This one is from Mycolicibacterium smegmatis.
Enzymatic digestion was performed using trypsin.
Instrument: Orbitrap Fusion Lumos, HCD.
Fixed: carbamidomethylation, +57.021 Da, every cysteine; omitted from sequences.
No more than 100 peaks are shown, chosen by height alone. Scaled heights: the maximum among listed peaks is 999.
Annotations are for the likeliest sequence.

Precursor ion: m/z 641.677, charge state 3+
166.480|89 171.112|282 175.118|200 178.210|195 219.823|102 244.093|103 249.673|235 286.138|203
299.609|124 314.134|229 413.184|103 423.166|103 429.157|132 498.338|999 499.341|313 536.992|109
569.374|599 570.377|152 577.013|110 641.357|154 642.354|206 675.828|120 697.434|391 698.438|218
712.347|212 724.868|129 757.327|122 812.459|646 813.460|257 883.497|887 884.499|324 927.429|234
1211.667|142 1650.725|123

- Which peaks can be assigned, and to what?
  y1 +R = 175.118, y4 +PLL = 498.338, y4 2+ = 249.673, y5 +A = 569.374, y6 +Q = 697.434, y7 +D = 812.459, y8 +A = 883.497, y11 +NTL = 1211.667, b2 +GL = 171.112, b3 +D = 286.138, b7 = 712.347, internal-DQ = 244.093, internal-PDT = 314.134, internal-DPDT = 429.157, y4 iso1 = 499.341, y5 iso1 = 570.377, y6 iso1 = 698.438, y7 iso1 = 813.460, y8 iso1 = 884.499

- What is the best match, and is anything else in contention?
  GLDPDTINTLADQAPLLR [confident, 99%]

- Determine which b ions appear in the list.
  b2, b3 and b7.